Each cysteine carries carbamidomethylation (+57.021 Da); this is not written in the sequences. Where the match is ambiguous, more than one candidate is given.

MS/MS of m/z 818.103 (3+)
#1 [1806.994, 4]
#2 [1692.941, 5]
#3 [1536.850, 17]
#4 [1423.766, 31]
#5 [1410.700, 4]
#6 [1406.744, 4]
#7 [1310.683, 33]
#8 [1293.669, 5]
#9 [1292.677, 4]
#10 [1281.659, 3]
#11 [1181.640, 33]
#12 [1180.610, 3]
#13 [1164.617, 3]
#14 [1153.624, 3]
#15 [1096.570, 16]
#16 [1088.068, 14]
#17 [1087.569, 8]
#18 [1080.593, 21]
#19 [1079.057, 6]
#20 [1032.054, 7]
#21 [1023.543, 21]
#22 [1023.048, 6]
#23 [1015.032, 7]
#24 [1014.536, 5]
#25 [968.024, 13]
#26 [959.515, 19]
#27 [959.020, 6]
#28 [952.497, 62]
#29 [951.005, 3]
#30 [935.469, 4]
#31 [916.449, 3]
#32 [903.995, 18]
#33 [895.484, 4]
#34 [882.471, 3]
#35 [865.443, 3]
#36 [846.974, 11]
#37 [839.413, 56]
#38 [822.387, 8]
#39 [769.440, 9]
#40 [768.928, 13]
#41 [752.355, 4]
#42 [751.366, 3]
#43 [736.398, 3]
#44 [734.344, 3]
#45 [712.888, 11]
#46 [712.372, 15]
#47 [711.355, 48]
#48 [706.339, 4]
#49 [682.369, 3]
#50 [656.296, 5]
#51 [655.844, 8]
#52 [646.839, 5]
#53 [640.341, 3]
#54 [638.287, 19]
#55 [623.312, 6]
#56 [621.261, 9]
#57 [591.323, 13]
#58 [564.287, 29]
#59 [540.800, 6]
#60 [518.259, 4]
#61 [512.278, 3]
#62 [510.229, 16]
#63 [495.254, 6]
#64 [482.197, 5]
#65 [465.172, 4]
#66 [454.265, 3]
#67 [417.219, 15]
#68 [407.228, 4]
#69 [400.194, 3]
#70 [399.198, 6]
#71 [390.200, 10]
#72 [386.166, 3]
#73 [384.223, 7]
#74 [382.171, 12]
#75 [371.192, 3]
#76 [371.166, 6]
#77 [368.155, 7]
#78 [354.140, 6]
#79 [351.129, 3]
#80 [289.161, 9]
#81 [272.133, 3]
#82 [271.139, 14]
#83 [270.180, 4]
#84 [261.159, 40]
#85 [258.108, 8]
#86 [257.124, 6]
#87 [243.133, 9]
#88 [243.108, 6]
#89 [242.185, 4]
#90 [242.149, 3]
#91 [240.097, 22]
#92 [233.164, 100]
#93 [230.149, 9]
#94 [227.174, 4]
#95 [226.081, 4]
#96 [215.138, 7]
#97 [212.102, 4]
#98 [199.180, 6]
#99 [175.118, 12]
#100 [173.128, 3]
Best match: FLEQQNK[Formyl]LLETKLQFFQNR
Assignment confidence: 90%
Other candidates: none
Monoisotopic mass: 2451.2910 Da; Bond coverage: 17 of 18; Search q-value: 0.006; Observed mass: 2451.287 Da
Annotation:
- 175.118: y1+
- 199.180: int. LL-CO
- 215.138: int. LE-CO
- 227.174: int. LL
- 230.149: int. TK
- 233.164: a2+
- 240.097: int. EQ-H2O
- 242.149: int. LQ
- 242.185: int. KL
- 243.108: int. QN
- 243.133: int. LE
- 257.124: int. QQ
- 258.108: int. EQ
- 261.159: b2+
- 270.180: int. K[Formyl]L
- 271.139: int. NK[Formyl]
- 272.133: y2-NH3+
- 289.161: y2+
- 368.155: int. EQQ-H2O
- 371.166: int. QQN
- 371.192: int. LEQ
- 384.223: int. NK[Formyl]L
- 386.166: int. EQQ
- 390.200: b3+
- 399.198: int. QNK[Formyl]
- 400.194: y3-NH3+
- 417.219: y3+
- 512.278: int. QNK[Formyl]L
- 518.259: b4+
- 540.800: y8++
- 564.287: y4+
- 591.323: y9++
- 646.839: y10-H2O++
- 655.844: y10++
- 711.355: y5+
- 768.928: y12++
- 822.387: y6-NH3+
- 839.413: y6+
- 846.974: y13++
- 895.484: y14-NH3++
- 903.995: y14++
- 916.449: b7+
- 935.469: y7-NH3+
- 952.497: y7+
- 959.020: y15-H2O++
- 959.515: y15-NH3++
- 968.024: y15++
- 1023.048: y16-H2O++
- 1023.543: y16-NH3++
- 1032.054: y16++
- 1080.593: y8+
- 1087.569: y17-H2O++
- 1088.068: y17-NH3++
- 1096.570: y17++
- 1164.617: y9-NH3+
- 1181.640: y9+
- 1292.677: y10-H2O+
- 1293.669: y10-H2O+ isotope
- 1310.683: y10+
- 1406.744: y11-NH3+
- 1423.766: y11+
- 1536.850: y12+
- 1692.941: y13+
- 1806.994: y14+

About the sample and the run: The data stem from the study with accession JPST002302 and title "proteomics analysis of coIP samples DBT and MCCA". The sample under study is from Mus musculus. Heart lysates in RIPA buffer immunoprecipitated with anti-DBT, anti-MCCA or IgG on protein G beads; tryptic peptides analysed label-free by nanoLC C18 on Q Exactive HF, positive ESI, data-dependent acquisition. Sample details: genotype: wild type; treatment: anti-MCCA antibody pull-down. Proteolytic enzyme: trypsin. Dissociation method: HCD.